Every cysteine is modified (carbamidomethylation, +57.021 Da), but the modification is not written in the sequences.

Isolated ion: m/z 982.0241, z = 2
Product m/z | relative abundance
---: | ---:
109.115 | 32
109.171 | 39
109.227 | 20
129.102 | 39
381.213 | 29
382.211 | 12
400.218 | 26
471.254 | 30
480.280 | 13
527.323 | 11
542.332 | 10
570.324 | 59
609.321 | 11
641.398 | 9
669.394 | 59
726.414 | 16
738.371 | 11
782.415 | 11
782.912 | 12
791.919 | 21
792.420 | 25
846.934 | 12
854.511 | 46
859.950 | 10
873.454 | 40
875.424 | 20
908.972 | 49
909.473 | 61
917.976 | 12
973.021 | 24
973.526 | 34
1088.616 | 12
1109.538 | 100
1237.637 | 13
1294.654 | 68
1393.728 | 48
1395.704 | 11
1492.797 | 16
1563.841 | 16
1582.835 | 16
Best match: AAKEAVVGKPHHEEVYAK
Reliability: 0.99
Modified residues: none
Molecular formula: C88H139N25O26
Monoisotopic mass: 1962.0323 Da
Measured neutral mass: 1962.034 Da
Residues whose order the peaks leave open: A1-K3, P10-H11
Matched peaks: 1109.538 (y9+) | 1294.654 (y11+) | 909.473 (b17++ 13C) | 570.324 (b6+) | 669.394 (b7+) | 908.972 (b17++) | 1393.728 (y12+) | 854.511 (b9+) | 873.454 (b16++) | 129.102 (y1-H2O+) | 973.526 (precursor-NH3++) | 471.254 (b5+) | 381.213 (y3+) | 400.218 (b4+) | 792.420 (b15++ 13C) | 973.021 (precursor-H2O++) | 791.919 (b15++) | 875.424 (y7+) | 1582.835 (b15+) | 1563.841 (y14+) | 1492.797 (y13+) | 726.414 (b8+) | 480.280 (y4+) | 1237.637 (y10+) | 382.211 (b4-H2O+) | 782.912 (b15-H2O++) | 846.934 (y15++) | 1088.616 (b11+) | 738.371 (y6+) | 782.415 (y14++) | 609.321 (y5+) | 542.332 (a6+) | 641.398 (a7+)

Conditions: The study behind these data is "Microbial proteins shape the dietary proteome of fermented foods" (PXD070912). Metaproteomic survey of 17 fermented foods, each analysed in triplicate, to measure how much microbial protein contributes to the food proteome. This subset holds three tempeh runs. The sample: material: tempeh; extract: SDS lysate, S-Trap tryptic peptides. The digestion used trypsin. Acquired on Orbitrap Exploris 480 with HCD.